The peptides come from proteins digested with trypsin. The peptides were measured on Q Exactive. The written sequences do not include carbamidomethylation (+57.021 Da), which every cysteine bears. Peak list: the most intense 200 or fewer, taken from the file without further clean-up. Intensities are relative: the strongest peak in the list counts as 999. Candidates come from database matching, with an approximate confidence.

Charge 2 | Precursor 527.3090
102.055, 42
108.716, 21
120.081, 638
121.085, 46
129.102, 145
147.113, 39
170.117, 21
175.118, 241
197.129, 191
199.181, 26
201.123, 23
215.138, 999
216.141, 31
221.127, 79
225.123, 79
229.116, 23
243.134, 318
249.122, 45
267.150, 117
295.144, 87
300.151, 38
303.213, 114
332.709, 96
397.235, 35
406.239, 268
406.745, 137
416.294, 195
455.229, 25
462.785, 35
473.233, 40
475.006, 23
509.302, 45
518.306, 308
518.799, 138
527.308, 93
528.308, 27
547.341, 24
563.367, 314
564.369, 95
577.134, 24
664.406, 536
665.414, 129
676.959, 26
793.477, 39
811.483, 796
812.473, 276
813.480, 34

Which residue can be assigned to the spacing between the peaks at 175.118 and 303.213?
The step is 128.095; lysine (K) has residue mass 128.095 and matches it.

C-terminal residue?
It is arginine (R).

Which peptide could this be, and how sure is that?
#1 EIFTFLKR - 0.99

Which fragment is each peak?
ion	m/z
a1	102.055
imm(F)	120.081
imm(F) M+1	121.085
y1	175.118
a2	215.138
a2 M+1	216.141
int(FT-CO)	221.127
b2-H2O	225.123
b2	243.134
int(FT)	249.122
y2	303.213
y5²⁺	332.709
y6-H2O²⁺	397.235
y6²⁺	406.239
y6²⁺ M+1	406.745
y3	416.294
y7²⁺	462.785
b4-H2O	473.233
precursor-H2O²⁺	518.306
precursor-NH3²⁺	518.799
precursor²⁺	527.308
y4	563.367
y4 M+1	564.369
y5	664.406
y5 M+1	665.414
y6-H2O	793.477
y6	811.483

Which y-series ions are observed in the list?
y1, y2, y3, y4, y5, y6 and y7.

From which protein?
Uncharacterized HTH-type transcriptional regulator YvdT (yvdT, O07001), residues 182 to 189.

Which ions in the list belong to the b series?
b2.